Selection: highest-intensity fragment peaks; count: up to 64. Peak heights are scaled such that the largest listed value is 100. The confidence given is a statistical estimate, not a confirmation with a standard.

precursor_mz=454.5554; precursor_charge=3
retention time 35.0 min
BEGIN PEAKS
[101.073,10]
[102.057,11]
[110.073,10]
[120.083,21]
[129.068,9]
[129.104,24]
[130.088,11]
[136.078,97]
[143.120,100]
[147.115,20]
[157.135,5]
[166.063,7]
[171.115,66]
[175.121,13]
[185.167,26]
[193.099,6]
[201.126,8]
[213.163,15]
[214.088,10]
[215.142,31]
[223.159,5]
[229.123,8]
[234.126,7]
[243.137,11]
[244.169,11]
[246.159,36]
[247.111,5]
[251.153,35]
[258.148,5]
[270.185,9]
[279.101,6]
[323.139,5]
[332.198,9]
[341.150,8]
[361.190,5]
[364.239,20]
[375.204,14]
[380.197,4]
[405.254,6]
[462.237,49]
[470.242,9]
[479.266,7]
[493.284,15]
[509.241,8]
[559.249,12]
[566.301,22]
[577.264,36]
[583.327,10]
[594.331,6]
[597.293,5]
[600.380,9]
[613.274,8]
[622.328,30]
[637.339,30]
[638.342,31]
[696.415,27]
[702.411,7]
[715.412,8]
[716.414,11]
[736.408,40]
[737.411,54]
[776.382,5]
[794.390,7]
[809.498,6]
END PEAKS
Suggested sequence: IHIEEYDSEAR
Assignment confidence: 0.99
Mods: none | Formula: C58H88N16O22 | Monoisotopic mass: 1360.6259 Da | Precursor error: +13.5 ppm | Bond coverage: 9 of 10 | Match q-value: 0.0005 | Measured neutral mass: 1360.644 Da | Residues whose order the peaks leave open: I1-H2
Fragment assignments: 175.121: y(1)+; 246.159: y(2)+; 375.204: y(3)+; 462.237: y(4)+; 577.264: y(5)+; 251.153: b(2)+; 364.239: b(3)+; 493.284: b(4)+; 622.328: b(5)+; 223.159: a(2)+; 594.331: a(5)+; 380.197: int HIE; 509.241: int HIEE; 102.057: imm. E; 110.073: imm. H; 136.078: imm. Y

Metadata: Recorded for this sample: material: bacterial cells; medium: meat simulation medium; time: exponential growth phase. enzyme=trypsin. The fragmentation method was HCD, and the measurements were made on Q Exactive HF-X.